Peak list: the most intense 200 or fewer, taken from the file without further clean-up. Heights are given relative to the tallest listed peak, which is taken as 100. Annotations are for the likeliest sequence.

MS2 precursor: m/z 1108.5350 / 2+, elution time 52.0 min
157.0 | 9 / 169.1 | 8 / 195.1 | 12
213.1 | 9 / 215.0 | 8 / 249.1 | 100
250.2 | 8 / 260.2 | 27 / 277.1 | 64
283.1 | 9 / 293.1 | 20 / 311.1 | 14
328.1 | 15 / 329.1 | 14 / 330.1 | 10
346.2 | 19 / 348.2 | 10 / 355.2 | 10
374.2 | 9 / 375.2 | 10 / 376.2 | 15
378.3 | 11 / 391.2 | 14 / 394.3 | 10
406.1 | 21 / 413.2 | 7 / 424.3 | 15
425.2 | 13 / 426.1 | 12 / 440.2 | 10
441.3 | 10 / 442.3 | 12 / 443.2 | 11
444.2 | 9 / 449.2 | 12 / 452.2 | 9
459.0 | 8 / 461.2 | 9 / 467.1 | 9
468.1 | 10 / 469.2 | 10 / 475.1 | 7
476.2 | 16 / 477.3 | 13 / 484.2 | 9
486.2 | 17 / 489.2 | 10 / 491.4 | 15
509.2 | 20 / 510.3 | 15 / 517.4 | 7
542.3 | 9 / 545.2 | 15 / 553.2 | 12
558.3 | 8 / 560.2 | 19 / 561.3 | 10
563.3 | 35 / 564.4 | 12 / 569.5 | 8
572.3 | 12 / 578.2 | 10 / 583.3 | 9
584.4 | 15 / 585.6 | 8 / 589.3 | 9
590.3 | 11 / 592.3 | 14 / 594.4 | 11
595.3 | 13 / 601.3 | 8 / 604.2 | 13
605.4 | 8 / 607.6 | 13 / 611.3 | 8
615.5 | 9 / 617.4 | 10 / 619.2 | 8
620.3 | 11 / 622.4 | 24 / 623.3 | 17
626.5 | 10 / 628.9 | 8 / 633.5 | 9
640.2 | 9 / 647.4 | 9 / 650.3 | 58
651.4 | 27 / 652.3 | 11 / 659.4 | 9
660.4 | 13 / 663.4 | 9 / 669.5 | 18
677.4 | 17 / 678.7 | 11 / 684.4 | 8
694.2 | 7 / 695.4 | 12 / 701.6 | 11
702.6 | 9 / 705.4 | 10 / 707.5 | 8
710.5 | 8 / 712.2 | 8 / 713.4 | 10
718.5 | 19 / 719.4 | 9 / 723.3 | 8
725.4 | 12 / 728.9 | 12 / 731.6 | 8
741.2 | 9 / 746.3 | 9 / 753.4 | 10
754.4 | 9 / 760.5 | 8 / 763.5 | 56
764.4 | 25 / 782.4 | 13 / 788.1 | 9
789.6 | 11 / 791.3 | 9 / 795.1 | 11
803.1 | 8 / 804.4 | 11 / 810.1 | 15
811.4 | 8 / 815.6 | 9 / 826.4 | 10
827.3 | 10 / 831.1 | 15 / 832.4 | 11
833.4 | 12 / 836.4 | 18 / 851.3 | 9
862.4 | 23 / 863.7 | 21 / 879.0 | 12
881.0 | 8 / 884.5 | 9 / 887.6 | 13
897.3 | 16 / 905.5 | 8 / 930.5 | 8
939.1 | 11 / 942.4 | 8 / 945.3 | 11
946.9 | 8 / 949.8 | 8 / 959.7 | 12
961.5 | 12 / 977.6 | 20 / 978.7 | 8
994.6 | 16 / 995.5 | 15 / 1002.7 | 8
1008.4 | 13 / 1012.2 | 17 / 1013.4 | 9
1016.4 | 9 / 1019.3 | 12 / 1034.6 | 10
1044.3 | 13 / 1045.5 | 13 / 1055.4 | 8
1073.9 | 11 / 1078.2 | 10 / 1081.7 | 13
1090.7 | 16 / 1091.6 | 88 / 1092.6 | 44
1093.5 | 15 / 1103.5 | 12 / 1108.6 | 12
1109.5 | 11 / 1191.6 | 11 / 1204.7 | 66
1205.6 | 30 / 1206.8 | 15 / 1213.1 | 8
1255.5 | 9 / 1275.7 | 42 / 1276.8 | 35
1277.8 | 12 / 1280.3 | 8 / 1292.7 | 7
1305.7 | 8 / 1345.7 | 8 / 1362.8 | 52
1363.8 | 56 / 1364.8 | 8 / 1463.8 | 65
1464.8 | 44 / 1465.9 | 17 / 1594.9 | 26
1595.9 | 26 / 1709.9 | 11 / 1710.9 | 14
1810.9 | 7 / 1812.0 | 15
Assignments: a2 = 249.1, y2 = 260.2, b2 = 277.1, y3 = 375.2, a3 = 378.3, b3 = 406.1, b4-H2O = 489.2, y5 = 563.3, y5 isotope = 564.4, b5 = 622.4, y6 = 650.3, y6 isotope = 651.4, a6 = 725.4, b6 = 753.4, y7 = 763.5, y7 isotope = 764.4, a7 = 826.4, b7-H2O = 836.4, y9 = 977.6, y9 isotope = 978.7, y10 = 1091.6, y10 isotope = 1092.6, y11 = 1204.7, y11 isotope = 1205.6, y12 = 1275.7, y12 isotope = 1276.8, y13-NH3 = 1345.7, y13 = 1362.8, y13 isotope = 1363.8, y14 = 1463.8, y14 isotope = 1464.8, y15 = 1594.9, y15 isotope = 1595.9, y16 = 1709.9, y16 isotope = 1710.9, y17 = 1810.9
Best match: LYETDMTSAINN(deam)VLSSTDIK, probability 90%
Mods: deamidation on N12
Calculated mass: 2215.0566 Da
Precursor error: -0.5 ppm

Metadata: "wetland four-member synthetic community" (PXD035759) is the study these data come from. Conditions of this sample: organism: Ruminiclostridium cellulolyticum + Desulfovibrio vulgaris + Methanospirillum hungatei + Methanosaeta concilii; strain: H10 + Hildenborough + JF-1 + GP6; material: cells (quad-culture cell pellet); medium: modified VM medium with 10 g/L cellulose. Digestion protease: trypsin. Tandem mass spectra were obtained on LTQ Orbitrap Elite by means of HCD fragmentation. Fragment tolerance: 0.5 m/z.